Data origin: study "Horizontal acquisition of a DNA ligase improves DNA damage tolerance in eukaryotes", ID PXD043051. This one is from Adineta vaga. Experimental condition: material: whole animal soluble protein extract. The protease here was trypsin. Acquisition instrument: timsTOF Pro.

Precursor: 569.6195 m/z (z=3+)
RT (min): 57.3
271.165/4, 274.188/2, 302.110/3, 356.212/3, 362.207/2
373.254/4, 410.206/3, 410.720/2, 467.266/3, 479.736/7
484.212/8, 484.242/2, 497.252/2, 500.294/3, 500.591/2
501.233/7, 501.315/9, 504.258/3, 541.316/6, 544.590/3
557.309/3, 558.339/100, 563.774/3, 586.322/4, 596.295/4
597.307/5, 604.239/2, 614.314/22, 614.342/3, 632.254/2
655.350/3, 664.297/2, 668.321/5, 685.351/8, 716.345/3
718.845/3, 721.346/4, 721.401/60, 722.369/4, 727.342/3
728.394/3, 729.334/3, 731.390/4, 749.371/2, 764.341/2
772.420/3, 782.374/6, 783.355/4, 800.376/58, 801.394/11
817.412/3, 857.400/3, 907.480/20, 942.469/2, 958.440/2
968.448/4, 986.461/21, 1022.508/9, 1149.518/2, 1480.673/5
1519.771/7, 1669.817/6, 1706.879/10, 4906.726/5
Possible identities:
  KEENLADWYGQVVR: 0.99
Modified residues: none
Molecular formula: C76H115N21O24
Error: -3.3 ppm
Intensity explained: 68%
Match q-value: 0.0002
Residues the ladder does not order: K1-N4, V13-R14
Interpreted peaks:
y2 274.188
y3 373.254
y4 501.315
y5 558.339
y6 721.401
y7 907.480
y8 1022.508
b4 501.233
b5 614.314
b6 685.351
b7 800.376
b8 986.461
b9 1149.518
y5-NH3 541.316
b6-NH3 668.321
b7-H2O 782.374
b7-NH3 783.355
b8-H2O 968.448
a5 586.322